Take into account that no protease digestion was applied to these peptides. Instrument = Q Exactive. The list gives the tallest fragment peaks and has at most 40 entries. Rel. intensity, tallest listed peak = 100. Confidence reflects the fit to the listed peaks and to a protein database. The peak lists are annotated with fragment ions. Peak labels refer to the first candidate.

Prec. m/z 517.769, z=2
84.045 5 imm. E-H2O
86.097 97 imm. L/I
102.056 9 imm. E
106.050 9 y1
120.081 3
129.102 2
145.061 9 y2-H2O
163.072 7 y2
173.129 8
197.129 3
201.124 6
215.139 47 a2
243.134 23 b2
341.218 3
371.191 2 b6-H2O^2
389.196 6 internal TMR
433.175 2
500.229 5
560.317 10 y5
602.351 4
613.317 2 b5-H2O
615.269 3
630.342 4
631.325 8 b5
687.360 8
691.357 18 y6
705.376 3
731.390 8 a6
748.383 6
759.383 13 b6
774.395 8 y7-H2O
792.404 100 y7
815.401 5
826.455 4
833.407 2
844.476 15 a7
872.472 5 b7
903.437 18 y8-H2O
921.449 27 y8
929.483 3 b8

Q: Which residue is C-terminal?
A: S, that is, serine.

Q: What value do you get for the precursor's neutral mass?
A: With 1.00728 as the proton mass, (m/z − 1.00728) × 2 = 1033.523 Da.

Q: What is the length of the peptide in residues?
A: The peptide is 9 residues long.

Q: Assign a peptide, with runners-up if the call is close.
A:
* LETMRQLGS 99%

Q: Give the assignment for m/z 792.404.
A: The signal at m/z 792.404 is annotated y7: the last 7 residues (TMRQLGS), charge 1+.